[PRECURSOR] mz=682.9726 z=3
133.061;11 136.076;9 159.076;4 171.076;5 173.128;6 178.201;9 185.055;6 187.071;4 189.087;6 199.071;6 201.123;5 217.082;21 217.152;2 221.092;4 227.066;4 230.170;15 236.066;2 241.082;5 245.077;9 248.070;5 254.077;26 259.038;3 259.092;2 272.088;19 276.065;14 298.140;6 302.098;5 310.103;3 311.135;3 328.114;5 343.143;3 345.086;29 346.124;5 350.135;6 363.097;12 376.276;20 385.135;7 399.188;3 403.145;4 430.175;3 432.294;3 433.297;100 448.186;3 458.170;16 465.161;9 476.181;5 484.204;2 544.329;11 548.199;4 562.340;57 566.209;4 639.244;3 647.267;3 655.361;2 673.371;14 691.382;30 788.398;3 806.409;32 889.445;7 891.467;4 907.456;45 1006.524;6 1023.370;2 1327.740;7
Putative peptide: DC[Carbamidomethyl]SIYGEDTVTDEEGK[TMT6plex]
How sure: high
Formula: C81[13C]4H132N19[15N]O36S
Monoisotopic mass: 2045.8938 Da
Mass error: +1.0 ppm
Order taken from the database: D1-C2, G6-T9
Fragment annotation: 136.076 [Imm-Y] | 159.076 [int. GE-28] | 173.128 [int. SI-28] | 187.071 [int. GE] | 189.087 [int. DT-28] | 199.071 [int. DT-18] | 201.123 [int. SI] | 217.082 [int. DT] | 217.152 [y2(2+)] | 221.092 [int. YG] | 227.066 [int. ED-18] | 230.170 [intact tag] | 241.082 [int. EE-18] | 245.077 [int. ED] | 248.070 [a2] | 259.092 [int. EE] | 276.065 [b2] | 302.098 [int. GED] | 328.114 [int. EDT-18] | 345.086 [b3-18] | 346.124 [int. EDT] | 350.135 [int. YGE] | 363.097 [b3] | 376.276 [y1] | 403.145 [int. GEDT] | 433.297 [y2] | 448.186 [a4] | 458.170 [b4-18] | 465.161 [int. YGED] | 476.181 [b4] | 544.329 [y3-18] | 562.340 [y3] | 639.244 [b5] | 673.371 [y4-18] | 691.382 [y4] | 788.398 [y5-18] | 806.409 [y5] | 889.445 [y6-18] | 907.456 [y6] | 1006.524 [y7] | 1023.370 [b9-18]

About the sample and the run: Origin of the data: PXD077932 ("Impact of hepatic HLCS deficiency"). The sample analysed here came from Mus musculus. Sample conditions: run type: fraction series; material: liver; genotype: Hlcs floxed; time: 24 h fasted; tmt mix: eGFP-injected control and iCre-injected Hlcs liver knockout; fraction: 24. Enzyme: trypsin. The fragmentation method was HCD, and the measurements were made on Orbitrap Fusion Lumos.